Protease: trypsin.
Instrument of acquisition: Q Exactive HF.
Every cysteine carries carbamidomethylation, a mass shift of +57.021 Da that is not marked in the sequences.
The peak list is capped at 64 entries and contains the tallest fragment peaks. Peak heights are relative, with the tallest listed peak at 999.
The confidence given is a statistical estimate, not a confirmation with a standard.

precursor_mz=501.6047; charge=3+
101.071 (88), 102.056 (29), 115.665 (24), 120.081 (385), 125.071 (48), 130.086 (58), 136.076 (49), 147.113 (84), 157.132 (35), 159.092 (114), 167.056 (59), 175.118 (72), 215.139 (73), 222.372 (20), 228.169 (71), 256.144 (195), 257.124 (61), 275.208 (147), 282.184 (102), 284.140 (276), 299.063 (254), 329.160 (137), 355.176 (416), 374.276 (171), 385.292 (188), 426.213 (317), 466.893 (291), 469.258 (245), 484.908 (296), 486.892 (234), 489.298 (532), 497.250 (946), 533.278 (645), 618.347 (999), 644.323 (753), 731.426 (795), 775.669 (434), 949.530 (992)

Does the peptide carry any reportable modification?
No, none to report.

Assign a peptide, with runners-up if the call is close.
GAPWAAAFLEDVKK, 99%

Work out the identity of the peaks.
618.347  y5
949.530  y8
497.250  int(PWAAA)
731.426  y6
644.323  int(PWAAAF)
489.298  y4
355.176  int(APW)
120.081  imm. F
426.213  int(APWA)
284.140  int(PW)
256.144  int(PW-CO)
374.276  y3
275.208  y2
329.160  int(WAA)
159.092  imm. W
101.071  a2
147.113  y1
228.169  int(VK)
130.086  y1-NH3
102.056  imm. E

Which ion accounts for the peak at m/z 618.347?
m/z 618.347: y5, the last 5 residues (EDVKK), charge 1+.

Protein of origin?
Uncharacterized protein (CHLRE_13g581600v5, A8HTX7), residues 292 to 305.